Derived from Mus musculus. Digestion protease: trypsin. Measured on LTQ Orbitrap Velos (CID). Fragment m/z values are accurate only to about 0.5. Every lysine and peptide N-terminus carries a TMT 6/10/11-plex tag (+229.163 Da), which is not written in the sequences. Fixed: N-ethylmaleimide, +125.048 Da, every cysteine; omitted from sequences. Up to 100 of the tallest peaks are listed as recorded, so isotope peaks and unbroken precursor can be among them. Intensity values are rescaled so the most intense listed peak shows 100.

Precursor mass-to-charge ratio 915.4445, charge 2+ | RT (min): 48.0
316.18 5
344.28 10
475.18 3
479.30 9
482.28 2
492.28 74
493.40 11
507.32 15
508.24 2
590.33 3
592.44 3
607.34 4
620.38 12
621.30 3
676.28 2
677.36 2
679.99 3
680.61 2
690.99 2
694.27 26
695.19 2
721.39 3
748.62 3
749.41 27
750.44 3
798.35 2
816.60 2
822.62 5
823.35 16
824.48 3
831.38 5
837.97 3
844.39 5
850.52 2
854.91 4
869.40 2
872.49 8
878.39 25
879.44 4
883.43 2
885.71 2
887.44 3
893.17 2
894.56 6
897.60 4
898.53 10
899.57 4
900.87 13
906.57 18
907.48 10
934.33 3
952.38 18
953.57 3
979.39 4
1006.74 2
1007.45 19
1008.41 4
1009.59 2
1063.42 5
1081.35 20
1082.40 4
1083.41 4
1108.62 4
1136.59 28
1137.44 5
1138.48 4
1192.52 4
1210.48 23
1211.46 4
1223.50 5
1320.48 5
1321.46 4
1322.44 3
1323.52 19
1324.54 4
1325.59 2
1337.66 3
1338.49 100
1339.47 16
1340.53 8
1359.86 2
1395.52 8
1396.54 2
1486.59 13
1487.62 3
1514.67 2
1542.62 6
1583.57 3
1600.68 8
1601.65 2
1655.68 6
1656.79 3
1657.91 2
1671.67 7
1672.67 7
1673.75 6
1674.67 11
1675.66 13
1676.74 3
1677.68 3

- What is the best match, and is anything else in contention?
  {"NYLEEEESDGFLR": "99%"}

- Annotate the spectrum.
  492.28 (y_4); 607.34 (y_5); 694.27 (y_6); 823.35 (y_7); 952.38 (y_8); 1081.35 (y_9); 1210.48 (y_10); 1323.52 (y_11); 1486.59 (y_12); 344.28 (b_1); 507.32 (b_2); 620.38 (b_3); 749.41 (b_4); 878.39 (b_5); 1007.45 (b_6); 1136.59 (b_7); 1223.50 (b_8); 1338.49 (b_9); 1395.52 (b_10); 1542.62 (b_11); 1655.68 (b_12); 475.18 (y_4-NH3); 590.33 (y_5-NH3); 676.28 (y_6-H2O); 934.33 (y_8-H2O); 1063.42 (y_9-H2O); 1192.52 (y_10-H2O); 1320.48 (b_9-H2O); 316.18 (a_1); 479.30 (a_2); 592.44 (a_3); 721.39 (a_4); 906.57 (p-H2O²⁺); 493.40 (y_4+i); 508.24 (b_2+i); 621.30 (b_3+i); 695.19 (y_6+i); 750.44 (b_4+i); 824.48 (y_7+i); 879.44 (b_5+i); 953.57 (y_8+i); 1008.41 (b_6+i); 1082.40 (y_9+i); 1137.44 (b_7+i); 1211.46 (y_10+i); 1324.54 (y_11+i); 1339.47 (b_9+i); 1396.54 (b_10+i); 1487.62 (y_12+i); 1656.79 (b_12+i)

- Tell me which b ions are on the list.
  b1, b2, b3, b4, b5, b6, b7, b8, b9, b10, b11 and b12.

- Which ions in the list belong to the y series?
  y4, y5, y6, y7, y8, y9, y10, y11 and y12.